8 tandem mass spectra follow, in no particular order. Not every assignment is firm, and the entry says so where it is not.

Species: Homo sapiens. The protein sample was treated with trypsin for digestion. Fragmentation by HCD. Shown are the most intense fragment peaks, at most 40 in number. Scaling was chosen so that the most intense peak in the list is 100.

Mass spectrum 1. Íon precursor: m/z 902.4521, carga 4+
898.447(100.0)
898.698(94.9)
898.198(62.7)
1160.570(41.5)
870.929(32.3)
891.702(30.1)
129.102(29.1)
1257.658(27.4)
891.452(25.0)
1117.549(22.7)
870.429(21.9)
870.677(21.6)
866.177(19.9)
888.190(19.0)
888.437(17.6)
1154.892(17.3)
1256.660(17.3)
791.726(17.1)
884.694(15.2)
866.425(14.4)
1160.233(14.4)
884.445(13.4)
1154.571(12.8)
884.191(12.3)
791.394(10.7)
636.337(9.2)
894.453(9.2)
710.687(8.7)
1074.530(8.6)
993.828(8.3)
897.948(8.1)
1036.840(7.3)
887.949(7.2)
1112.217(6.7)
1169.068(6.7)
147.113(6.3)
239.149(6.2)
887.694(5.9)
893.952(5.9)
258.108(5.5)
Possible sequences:
#1 KQELEEILHDLESRVEEEEERNQILQNEK - fairly high
Formula: C151H248N44O58
Theoretical neutral mass: 3605.7809 Da
Residues whose order the peaks leave open: E6-D10, L11-E12, S13-E19, E20-E28
Fragment ions:
129.102 → y1-H2O
147.113 → y1
239.149 → b2-H2O
636.337 → y10(2+)
710.687 → y17(3+)
791.394 → y19(3+)
791.726 → y19(3+) isotope
870.429 → y28(4+)
870.677 → y28(4+) isotope
870.929 → y28(4+) 2nd isotope
897.948 → p-H2O(4+)
898.198 → p-NH3(4+)
898.447 → p-NH3(4+) isotope
898.698 → p-NH3(4+) 2nd isotope
993.828 → y24(3+)
1036.840 → y25(3+)
1074.530 → y26(3+)
1117.549 → y27(3+)
1160.233 → y28(3+)
1160.570 → y28(3+) isotope

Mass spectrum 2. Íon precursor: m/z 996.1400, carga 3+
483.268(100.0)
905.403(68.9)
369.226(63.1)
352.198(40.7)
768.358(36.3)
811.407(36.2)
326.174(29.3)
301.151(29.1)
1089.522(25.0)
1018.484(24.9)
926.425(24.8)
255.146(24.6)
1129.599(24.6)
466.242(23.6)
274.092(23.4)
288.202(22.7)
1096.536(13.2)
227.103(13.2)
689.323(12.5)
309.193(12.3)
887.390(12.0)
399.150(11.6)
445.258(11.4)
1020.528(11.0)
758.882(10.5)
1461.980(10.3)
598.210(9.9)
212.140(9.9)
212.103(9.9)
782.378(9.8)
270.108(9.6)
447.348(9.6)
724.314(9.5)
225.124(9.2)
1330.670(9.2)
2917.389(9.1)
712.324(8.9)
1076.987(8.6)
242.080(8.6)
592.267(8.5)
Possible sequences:
#1 ATDSGQPPLHEDTDIAIQ[+0.9840]VADVNDNPPR - very low
#2 ATDSGQ[+0.9840]PPLHEDTDIAIQVADVNDNPPR - very low
#3 ATDSGQPPLHEDTDIAIQVADVNDNPPR via the M+1 peak - very low
Fragment ions for the first candidate:
212.103 → NP internal
255.146 → y2-NH3
270.108 → b3-H2O
352.198 → y3-NH3
369.226 → y3
445.258 → PPLH internal
466.242 → y4-NH3
483.268 → y4
689.323 → PPLHED internal
712.324 → y6
724.314 → b14-NH3(2+)
811.407 → y7
926.425 → y8
1096.536 → y10

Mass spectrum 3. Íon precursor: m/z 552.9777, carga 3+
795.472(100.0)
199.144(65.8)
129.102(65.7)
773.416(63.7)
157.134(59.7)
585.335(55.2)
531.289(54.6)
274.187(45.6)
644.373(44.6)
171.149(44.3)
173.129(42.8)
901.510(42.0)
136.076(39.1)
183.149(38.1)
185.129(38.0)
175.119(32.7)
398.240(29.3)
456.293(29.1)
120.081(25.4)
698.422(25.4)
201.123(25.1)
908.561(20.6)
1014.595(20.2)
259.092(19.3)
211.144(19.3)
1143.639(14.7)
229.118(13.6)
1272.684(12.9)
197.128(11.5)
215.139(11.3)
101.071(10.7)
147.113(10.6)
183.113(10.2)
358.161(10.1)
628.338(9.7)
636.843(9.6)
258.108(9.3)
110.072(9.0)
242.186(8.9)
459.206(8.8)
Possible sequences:
#1 LATVEELKEIGAEVR - high
Formula: C72H125N19O25
Theoretical neutral mass: 1655.9094 Da
Residues whose order the peaks leave open: L1-A2, T3-V4, G11-E13
Fragment ions:
157.134 → a2
175.119 → y1
185.129 → b2
258.108 → GAE internal
274.187 → y2
358.161 → VEE internal
459.206 → TVEE internal
531.289 → y5
636.843 → y11(2+)
644.373 → y6
773.416 → y7
901.510 → y8
1014.595 → y9
1143.639 → y10
1272.684 → y11

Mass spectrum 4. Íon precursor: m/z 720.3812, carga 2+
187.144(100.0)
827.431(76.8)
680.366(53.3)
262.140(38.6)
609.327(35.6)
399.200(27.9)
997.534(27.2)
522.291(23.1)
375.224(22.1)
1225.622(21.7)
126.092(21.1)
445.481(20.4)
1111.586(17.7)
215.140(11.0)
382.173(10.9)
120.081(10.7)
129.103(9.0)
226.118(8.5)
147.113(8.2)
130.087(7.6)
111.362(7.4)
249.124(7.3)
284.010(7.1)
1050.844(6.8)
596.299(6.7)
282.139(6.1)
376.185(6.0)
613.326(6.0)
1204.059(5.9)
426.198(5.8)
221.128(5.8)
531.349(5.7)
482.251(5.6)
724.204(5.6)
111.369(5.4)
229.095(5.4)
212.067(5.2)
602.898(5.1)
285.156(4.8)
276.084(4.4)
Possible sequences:
#1 TLNNK[+42.0106]FASFIDK - high
Formula: C66H102N16O20
Theoretical neutral mass: 1438.7456 Da
Residues whose order the peaks leave open: T1-L2
Fragment ions:
120.081 → imm(F)
126.092 → imm(K(ac)-NH3)
129.103 → y1-H2O
130.087 → y1-NH3
147.113 → y1
187.144 → a2
215.140 → b2
229.095 → NN internal
262.140 → y2
285.156 → NK[+42.0106] internal
375.224 → y3
376.185 → FID internal
399.200 → NNK[+42.0106] internal
426.198 → b4-NH3
522.291 → y4
596.299 → b5-NH3
609.327 → y5
613.326 → b5
680.366 → y6
827.431 → y7
997.534 → y8
1111.586 → y9
1225.622 → y10

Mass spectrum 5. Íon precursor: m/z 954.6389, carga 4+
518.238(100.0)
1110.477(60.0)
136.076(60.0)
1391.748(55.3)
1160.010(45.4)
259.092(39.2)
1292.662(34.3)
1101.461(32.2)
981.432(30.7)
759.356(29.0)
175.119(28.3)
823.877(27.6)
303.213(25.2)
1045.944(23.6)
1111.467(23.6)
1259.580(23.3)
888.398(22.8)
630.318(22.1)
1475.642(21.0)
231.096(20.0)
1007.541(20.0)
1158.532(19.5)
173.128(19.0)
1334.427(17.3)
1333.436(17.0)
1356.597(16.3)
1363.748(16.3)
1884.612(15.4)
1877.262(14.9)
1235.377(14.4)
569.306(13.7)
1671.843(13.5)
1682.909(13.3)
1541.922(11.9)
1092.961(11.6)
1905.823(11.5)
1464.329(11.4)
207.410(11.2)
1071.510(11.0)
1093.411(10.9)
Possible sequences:
#1 EEIQDEEDDDDYVEEGEEEEEEEEGGLRGEKR via the M+1 peak - fairly high
Formula: C152H228N40O75
Theoretical neutral mass: 3813.5257 Da
Residues whose order the peaks leave open: I3-D11, G16-E17, E22-E30
Fragment ions:
136.076 → imm(Y)
175.119 → y1
231.096 → a2
259.092 → b2
303.213 → y2
630.318 → y11(2+)
759.356 → y13(2+)
823.877 → y14(2+)
888.398 → y15(2+)
981.432 → y17(2+)
1045.944 → y18(2+)
1101.461 → y19-H2O(2+)
1110.477 → y19(2+)
1160.010 → y20(2+)
1333.436 → b11

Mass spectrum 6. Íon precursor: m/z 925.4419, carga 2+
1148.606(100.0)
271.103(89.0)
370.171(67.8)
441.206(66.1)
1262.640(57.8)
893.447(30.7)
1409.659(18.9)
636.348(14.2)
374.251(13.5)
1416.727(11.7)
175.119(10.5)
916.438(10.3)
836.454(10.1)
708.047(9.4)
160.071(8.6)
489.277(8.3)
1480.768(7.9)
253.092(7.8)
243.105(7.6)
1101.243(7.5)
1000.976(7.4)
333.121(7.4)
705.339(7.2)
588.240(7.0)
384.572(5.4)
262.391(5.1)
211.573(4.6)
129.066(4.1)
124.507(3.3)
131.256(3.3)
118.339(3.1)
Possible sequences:
#1 [+43.0058]-NQ[+0.9840]VAMNPTNTVFDAKR - low
#2 [+43.0058]-N[+0.9840]QVAMNPTNTVFDAKR - low
These differ only in where the modification sits.
Fragment ions for the first candidate:
175.119 → y1
374.251 → y3
489.277 → y4
588.240 → b5
636.348 → y5
836.454 → y7
916.438 → p-H2O(2+)
1148.606 → y10
1262.640 → y11

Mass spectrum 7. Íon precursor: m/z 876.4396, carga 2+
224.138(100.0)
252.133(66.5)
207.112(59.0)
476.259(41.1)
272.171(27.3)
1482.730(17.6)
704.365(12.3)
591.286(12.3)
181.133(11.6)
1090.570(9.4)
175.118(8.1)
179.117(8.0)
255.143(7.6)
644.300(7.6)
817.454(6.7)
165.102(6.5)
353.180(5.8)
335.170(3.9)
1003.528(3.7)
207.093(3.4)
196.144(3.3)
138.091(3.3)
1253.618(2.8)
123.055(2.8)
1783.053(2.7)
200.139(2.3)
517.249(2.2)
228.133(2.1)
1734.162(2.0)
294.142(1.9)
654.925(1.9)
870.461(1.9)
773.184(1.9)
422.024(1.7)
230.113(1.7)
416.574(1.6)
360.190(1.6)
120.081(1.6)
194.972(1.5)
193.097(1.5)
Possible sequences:
#1 [+42.0106]-NLTQYSWLLDGFPR - high
Formula: C82H118N20O23
Theoretical neutral mass: 1750.8679 Da
Residues whose order the peaks leave open: N1-L2, T3-Q4, G11-F12
Fragment ions:
120.081 → imm(F)
175.118 → y1
230.113 → TQ internal
252.133 → b2-H2O
255.143 → y2-NH3
272.171 → y2
353.180 → b3-H2O
476.259 → y4
591.286 → y5
644.300 → b5-H2O
704.365 → y6
817.454 → y7
1003.528 → y8
1090.570 → y9
1253.618 → y10
1482.730 → y12

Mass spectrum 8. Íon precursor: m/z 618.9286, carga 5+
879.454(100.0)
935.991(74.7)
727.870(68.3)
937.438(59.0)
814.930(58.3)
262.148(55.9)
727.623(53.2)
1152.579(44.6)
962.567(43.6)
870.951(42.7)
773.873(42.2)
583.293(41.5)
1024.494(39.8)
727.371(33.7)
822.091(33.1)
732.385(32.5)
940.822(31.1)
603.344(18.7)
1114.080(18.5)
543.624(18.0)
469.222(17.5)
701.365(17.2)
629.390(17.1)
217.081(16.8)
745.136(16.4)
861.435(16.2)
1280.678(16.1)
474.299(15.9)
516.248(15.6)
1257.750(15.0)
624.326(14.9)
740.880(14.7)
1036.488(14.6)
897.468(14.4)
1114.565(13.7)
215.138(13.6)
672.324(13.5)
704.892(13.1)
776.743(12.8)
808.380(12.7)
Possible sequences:
#1 LASELNHVQEVLEGYKKKYEEEVSLR - high
Formula: C137H220N36O45
Theoretical neutral mass: 3089.6033 Da
Residues whose order the peaks leave open: L1-E4, L5-V8, Q9-V11, G14-Y15, V23-R26
Fragment ions:
217.081 → SE internal
474.299 → y4
543.624 → y13(3+)
603.344 → y5
624.326 → y15(3+)
704.892 → y11(2+)
732.385 → y6
814.930 → y13(2+)
861.435 → y7
870.951 → y14-NH3(2+)
879.454 → y14(2+)
897.468 → y22(3+)
935.991 → y15(2+)
1024.494 → y8
1114.080 → y18(2+)
1152.579 → y9
1280.678 → y10